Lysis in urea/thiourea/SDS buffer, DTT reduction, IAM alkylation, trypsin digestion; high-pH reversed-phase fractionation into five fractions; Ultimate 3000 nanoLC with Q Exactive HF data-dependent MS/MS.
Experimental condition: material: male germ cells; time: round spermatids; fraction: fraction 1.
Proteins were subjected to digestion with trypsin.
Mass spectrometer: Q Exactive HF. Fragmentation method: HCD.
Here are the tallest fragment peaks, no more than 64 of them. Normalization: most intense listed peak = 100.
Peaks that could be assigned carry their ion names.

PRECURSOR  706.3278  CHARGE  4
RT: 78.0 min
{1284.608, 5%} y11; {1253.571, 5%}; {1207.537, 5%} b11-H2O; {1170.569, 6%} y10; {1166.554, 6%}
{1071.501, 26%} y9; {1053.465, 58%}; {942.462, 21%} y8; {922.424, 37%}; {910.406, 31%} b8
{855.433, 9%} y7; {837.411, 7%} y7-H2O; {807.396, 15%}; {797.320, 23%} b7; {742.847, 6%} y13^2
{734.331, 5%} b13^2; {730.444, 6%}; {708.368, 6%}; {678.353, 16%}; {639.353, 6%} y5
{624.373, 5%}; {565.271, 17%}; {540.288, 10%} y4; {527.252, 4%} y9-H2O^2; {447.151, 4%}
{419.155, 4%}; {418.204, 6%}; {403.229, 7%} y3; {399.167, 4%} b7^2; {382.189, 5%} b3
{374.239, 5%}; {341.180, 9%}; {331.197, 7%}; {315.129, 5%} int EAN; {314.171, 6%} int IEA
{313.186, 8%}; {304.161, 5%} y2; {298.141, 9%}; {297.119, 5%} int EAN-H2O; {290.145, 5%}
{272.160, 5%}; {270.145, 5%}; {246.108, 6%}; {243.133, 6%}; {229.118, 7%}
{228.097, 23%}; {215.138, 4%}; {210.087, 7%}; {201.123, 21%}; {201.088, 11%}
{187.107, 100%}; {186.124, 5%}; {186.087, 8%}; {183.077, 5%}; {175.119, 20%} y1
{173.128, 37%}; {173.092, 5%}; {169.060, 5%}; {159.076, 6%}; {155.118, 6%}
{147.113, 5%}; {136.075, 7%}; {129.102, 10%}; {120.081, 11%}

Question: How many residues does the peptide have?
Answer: Residues: 25.

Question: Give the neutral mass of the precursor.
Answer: Neutral mass = 4 × (m/z − 1.00728) = 2821.282 Da.

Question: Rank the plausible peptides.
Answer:
- MIHDQGDLIDSIEANVESSEVHVER | 0.90

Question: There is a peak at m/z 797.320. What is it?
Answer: The signal at m/z 797.320 is annotated b7: the first 7 residues (MIHDQGD), charge 1+.

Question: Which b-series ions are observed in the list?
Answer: b3, b7, b8 and b13.